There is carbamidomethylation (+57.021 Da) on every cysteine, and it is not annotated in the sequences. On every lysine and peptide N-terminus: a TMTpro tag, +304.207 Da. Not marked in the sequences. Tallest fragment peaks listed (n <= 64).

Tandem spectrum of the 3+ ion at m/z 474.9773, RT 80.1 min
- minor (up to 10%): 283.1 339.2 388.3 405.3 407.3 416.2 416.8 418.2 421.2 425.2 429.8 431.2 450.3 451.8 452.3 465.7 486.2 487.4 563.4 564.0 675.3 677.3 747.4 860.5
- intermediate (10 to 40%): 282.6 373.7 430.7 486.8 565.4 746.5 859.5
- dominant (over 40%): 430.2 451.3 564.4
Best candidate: AALDAIIK
How sure: likely
Other candidates: EAIQIIK, long shot
Fragment assignments under the best match: 282.6: y2++ | 339.2: y3++ | 373.7: b5++ | 430.2: b6++ | 451.3: y1 | 486.8: b7++ | 564.4: y2 | 565.4: y2 isotope | 746.5: b5 | 747.4: b5 isotope | 859.5: b6 | 860.5: b6 isotope

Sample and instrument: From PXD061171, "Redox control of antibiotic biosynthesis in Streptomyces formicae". The specimen is from Streptomyces formicae. The sample: material: whole-cell biomass; medium: SFM agar; time: 5 days growth. Protease used: trypsin. Precursors were fragmented using CID; instrument: Orbitrap Eclipse. Fragment m/z values are accurate only to about 0.5.